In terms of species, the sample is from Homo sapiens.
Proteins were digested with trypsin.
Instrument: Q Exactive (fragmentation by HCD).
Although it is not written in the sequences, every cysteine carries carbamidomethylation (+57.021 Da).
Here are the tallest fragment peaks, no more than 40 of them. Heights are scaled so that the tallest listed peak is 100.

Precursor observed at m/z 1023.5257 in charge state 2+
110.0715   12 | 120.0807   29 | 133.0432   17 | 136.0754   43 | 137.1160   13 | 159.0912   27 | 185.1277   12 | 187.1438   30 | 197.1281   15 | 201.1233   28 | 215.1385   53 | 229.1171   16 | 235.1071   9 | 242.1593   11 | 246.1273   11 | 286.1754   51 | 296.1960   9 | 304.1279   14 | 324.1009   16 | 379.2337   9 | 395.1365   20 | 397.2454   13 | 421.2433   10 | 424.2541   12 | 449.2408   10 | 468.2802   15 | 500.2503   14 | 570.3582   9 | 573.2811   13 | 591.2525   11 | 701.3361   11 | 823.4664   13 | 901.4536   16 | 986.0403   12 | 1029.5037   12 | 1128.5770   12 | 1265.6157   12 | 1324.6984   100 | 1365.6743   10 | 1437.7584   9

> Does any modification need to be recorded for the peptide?
Yes, it is modified: a heavy SILAC label on K18.

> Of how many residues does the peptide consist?
Number of residues: 18.

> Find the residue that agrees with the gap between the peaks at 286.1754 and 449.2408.
The observed gap, 163.0654, agrees with the residue mass of tyrosine (Y), 163.0633.

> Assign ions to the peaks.
242.1593 → y_2 +SK[Label:13C(6)15N(2)]
573.2811 → y_5 +AME
701.3361 → y_6 +Q
901.4536 → y_8 +SL
1029.5037 → y_9 +Q
1128.5770 → y_10 +V
1324.6984 → y_12 +PV
215.1385 → b_2 +TL
286.1754 → b_3 +A
449.2408 → b_4 +Y
137.1160 → y_1-H2O
197.1281 → b_2-H2O
591.2525 → b_5-H2O
187.1438 → a_2
421.2433 → a_4
185.1277 → internal LA
201.1233 → internal SL
235.1071 → internal AY
296.1960 → internal PVV
324.1009 → internal YC
395.1365 → internal AYC
424.2541 → internal PVVQ
133.0432 → immonium C(cam)
136.0754 → immonium Y

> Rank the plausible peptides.
TLAYCIPVVQSLQAMESK[Label:13C(6)15N(2)], near certain, 99%

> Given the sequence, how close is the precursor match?
From the calculated m/z, 1023.5281, an error of -2.4 ppm follows.

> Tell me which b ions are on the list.
b2, b3 and b4.